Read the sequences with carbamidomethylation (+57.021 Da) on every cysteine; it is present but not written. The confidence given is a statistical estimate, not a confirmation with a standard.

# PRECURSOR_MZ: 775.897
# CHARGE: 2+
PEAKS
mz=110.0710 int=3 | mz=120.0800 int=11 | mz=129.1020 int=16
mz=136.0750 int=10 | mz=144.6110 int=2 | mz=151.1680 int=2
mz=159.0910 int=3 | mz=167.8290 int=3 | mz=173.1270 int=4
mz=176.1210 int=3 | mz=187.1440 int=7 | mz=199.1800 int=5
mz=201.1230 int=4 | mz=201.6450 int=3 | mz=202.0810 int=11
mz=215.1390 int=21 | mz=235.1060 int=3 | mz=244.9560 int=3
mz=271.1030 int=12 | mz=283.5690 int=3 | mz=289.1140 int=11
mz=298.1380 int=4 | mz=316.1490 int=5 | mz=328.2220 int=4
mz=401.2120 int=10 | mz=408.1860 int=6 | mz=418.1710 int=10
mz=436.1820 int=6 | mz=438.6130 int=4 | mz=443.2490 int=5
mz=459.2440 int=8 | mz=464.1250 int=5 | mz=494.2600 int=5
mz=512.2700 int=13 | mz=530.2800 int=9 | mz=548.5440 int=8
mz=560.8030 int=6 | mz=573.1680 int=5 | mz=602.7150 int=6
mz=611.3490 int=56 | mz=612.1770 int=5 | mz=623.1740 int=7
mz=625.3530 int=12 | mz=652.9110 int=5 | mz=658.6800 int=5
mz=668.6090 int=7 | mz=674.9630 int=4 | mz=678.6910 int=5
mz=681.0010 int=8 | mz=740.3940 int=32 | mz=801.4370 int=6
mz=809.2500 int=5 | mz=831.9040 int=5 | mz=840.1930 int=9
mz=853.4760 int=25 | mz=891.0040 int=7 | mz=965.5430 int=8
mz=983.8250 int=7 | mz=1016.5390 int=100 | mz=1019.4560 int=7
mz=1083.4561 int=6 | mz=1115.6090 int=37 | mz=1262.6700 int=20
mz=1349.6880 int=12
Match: SNSFVYLEPLPRE, probability 0.99
Mods: none
Explained intensity: 55%
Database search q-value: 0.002
Neutral mass: 1549.779 Da
Ion assignments:
m/z 401.2120: y3
m/z 611.3490: y5
m/z 740.3940: y6
m/z 853.4760: y7
m/z 1016.5390: y8
m/z 1115.6090: y9
m/z 1262.6700: y10
m/z 202.0810: b2
m/z 289.1140: b3
m/z 436.1820: b4
m/z 271.1030: b3-H2O
m/z 418.1710: b4-H2O
m/z 408.1860: a4
m/z 235.1060: SF internal
m/z 120.0800: immonium F
m/z 136.0750: immonium Y

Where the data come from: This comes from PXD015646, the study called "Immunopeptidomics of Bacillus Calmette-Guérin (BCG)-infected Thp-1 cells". Measurement was carried out with no protease digestion. Acquisition was done on Orbitrap Fusion Lumos.